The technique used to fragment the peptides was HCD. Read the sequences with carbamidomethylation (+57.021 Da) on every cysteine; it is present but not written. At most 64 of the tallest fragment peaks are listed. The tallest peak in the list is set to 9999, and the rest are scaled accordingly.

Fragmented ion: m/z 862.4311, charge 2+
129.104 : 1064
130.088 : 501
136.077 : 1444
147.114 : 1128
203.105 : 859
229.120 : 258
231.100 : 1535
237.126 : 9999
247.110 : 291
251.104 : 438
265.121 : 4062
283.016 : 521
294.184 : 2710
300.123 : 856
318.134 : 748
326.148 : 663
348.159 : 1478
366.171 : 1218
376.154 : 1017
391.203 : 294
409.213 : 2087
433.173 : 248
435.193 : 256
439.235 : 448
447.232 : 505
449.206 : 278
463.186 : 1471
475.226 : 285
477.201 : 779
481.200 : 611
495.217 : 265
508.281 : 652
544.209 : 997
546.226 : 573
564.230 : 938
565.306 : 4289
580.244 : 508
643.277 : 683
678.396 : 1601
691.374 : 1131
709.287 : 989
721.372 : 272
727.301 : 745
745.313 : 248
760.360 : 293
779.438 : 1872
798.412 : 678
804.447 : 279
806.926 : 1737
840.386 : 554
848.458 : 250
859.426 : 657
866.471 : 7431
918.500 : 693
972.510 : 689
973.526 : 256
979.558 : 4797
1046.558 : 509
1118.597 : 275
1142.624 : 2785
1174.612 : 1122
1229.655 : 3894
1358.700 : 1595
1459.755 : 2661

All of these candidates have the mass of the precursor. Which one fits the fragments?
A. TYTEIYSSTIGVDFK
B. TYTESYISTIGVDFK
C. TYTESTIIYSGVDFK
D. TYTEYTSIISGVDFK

B = TYTESYISTIGVDFK. Matched ions (b and y): 14 for A, 17 for B, 12 for C and 11 for D.

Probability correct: 99%
Fragment assignments: y1 at 147.114, y2 at 294.184, y3 at 409.213, y4 at 508.281, y5 at 565.306, y6 at 678.396, y7 at 779.438, y8 at 866.471, y9 at 979.558, y10 at 1142.624, y11 at 1229.655, y12 at 1358.700, y13 at 1459.755, b2 at 265.121, b3 at 366.171, b4 at 495.217, b6 at 745.313, y1-H2O at 129.104, y1-NH3 at 130.088, y3-H2O at 391.203, y8-H2O at 848.458, y13-H2O++ at 721.372, b2-H2O at 247.110, b3-H2O at 348.159, b4-H2O at 477.201, b6-H2O at 727.301, b7-H2O at 840.386, a2 at 237.126, TE-CO internal at 203.105, TE internal at 231.100, SY internal at 251.104, TES-H2O internal at 300.123, TES internal at 318.134, YTES internal at 481.200, immonium Y at 136.077